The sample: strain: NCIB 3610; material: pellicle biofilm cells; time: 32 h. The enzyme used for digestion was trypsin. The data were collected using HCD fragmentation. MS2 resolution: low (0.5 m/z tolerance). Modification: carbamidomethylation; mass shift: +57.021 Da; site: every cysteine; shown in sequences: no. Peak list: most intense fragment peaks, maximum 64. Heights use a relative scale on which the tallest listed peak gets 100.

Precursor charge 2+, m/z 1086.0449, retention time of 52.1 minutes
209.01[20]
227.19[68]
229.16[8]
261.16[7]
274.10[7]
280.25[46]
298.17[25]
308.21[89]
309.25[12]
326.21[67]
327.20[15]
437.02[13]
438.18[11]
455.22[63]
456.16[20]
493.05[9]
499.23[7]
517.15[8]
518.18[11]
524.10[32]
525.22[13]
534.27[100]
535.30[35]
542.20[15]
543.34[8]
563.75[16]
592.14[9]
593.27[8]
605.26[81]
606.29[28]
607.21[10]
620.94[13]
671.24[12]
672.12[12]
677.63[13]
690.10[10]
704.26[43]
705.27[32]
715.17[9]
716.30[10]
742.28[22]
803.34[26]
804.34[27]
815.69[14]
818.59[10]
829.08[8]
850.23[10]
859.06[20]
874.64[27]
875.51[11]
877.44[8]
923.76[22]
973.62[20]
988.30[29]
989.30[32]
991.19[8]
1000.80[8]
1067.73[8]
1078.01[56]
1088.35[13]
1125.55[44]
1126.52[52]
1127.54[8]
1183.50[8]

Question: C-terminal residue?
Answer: Arginine, i.e. R.

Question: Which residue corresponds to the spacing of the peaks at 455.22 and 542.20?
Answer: Observed difference: 86.98. Matching residue: serine (S). Residue mass: 87.03.

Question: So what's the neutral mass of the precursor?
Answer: In daltons, 2170.075, from (m/z − 1.00728) × 2.

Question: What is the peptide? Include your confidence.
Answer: [Acetyl]-PSVESFELDHNAVVAPYVR (very strong, 99%)

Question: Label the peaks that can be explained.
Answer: b(2)-H2O (209.01), b(2) (227.19), y(2) (274.10), a(3) (298.17), b(3)-H2O (308.21), b(3) (326.21), y(3) or b(4)-H2O (437.02), b(4) (455.22), b(4) isotope (456.16), y(4)-NH3 (517.15), b(5)-H2O (524.10), b(5)-H2O isotope (525.22), y(4) (534.27), y(4) isotope (535.30), b(5) (542.20), y(5) (605.26), y(5) isotope (606.29), y(11)++ (620.94), b(6)-H2O (671.24), y(12)++ (677.63), y(6) (704.26), y(7) (803.34), y(14)++ (815.69), y(15)++ or b(16)-H2O++ (859.06), y(8) (874.64), y(8) isotope (875.51), y(9) (988.30), precursor-NH3++ (1078.01), y(10) (1125.55), b(10) (1183.50)